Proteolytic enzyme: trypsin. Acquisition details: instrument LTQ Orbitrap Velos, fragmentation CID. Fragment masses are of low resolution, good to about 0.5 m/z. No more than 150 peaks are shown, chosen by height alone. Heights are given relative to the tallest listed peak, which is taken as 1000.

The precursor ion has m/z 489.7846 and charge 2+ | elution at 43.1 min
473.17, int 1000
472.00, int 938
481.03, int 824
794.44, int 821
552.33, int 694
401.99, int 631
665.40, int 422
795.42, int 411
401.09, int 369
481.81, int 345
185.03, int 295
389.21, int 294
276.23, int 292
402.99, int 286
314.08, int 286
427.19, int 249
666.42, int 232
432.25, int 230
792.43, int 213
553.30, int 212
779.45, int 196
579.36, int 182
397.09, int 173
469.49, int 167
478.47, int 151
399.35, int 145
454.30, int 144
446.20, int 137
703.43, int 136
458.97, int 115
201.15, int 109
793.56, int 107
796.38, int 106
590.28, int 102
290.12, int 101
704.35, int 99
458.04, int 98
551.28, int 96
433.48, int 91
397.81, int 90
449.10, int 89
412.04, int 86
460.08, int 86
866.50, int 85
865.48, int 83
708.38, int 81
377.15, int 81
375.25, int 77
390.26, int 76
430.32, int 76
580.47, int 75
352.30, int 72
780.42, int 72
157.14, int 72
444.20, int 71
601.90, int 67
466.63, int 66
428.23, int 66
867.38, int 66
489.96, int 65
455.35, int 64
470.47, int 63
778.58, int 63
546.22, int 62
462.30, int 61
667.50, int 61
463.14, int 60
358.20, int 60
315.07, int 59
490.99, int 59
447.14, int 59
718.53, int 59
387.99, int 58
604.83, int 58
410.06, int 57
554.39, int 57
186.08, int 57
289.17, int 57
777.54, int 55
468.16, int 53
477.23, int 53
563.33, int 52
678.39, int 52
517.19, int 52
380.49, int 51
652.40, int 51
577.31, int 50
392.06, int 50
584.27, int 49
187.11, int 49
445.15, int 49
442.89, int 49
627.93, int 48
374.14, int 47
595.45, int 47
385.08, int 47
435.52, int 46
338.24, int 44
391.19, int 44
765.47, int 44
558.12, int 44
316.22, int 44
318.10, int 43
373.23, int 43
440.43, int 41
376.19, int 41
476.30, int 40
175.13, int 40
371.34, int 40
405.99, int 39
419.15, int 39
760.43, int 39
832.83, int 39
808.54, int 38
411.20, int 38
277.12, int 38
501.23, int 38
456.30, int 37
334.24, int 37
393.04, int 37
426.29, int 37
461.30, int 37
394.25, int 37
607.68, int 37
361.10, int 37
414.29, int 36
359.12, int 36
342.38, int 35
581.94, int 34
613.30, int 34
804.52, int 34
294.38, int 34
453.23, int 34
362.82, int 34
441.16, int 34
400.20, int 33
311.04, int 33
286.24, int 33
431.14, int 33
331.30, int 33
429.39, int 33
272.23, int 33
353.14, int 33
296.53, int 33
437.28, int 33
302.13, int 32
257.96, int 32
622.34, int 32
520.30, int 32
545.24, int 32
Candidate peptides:
#1 LAEIYLTR - 0.99
Formula: C45H75N11O13; Calculated monoisotopic mass: 977.5546 Da; Matched intensity: 33%; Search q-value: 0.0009; Neutral mass: 977.555 Da
What each peak is: [(175.13, "y(1)"), (276.23, "y(2)"), (389.21, "y(3)"), (552.33, "y(4)"), (665.40, "y(5)"), (794.44, "y(6)"), (397.81, "y(6)++"), (865.48, "y(7)"), (185.03, "b(2)"), (314.08, "b(3)"), (427.19, "b(4)"), (590.28, "b(5)"), (703.43, "b(6)"), (804.52, "b(7)"), (481.03, "precursor-H2O++"), (390.26, "y(3) isotope"), (428.23, "b(4) isotope"), (553.30, "y(4) isotope"), (666.42, "y(5) isotope"), (795.42, "y(6) isotope")]